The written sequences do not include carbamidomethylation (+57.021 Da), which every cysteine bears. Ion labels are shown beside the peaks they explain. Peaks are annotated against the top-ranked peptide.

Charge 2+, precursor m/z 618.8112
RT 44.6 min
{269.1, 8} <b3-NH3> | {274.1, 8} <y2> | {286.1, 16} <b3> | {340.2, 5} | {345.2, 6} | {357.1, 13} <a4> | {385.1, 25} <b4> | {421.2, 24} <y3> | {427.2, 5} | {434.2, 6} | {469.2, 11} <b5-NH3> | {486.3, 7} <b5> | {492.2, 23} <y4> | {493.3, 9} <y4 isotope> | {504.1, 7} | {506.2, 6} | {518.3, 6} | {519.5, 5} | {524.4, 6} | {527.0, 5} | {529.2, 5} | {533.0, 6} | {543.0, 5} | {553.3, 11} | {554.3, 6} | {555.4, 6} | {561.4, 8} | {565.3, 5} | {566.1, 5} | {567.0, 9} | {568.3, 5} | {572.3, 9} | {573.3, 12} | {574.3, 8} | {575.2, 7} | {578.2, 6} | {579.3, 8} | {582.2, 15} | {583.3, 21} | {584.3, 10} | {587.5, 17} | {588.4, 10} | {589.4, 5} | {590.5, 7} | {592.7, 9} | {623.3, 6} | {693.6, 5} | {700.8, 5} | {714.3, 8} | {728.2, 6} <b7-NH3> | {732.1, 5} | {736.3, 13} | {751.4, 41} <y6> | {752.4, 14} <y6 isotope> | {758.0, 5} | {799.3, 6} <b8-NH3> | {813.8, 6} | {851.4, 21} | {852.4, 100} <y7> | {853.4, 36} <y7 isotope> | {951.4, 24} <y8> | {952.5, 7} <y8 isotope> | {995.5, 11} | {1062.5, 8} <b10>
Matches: {"NGNVTMQAFVR": 0.99}
Modified residues: none
Elemental formula: C52H85N17O16S
Monoisotopic mass: 1235.6081 Da
Explained intensity: 52%
Bond coverage: 7 of 10
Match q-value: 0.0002
Order not fixed by the main ion series: N1-N3, M6-Q7

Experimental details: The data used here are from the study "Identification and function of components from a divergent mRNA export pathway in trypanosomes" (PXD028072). Source organism: Trypanosoma cruzi Dm28c. Recorded for this sample: strain: Dm28c; genotype: wild type. Cleaved with trypsin. The instrument was LTQ Orbitrap XL ETD. Low-resolution MS/MS; allow 0.5 m/z on fragment masses.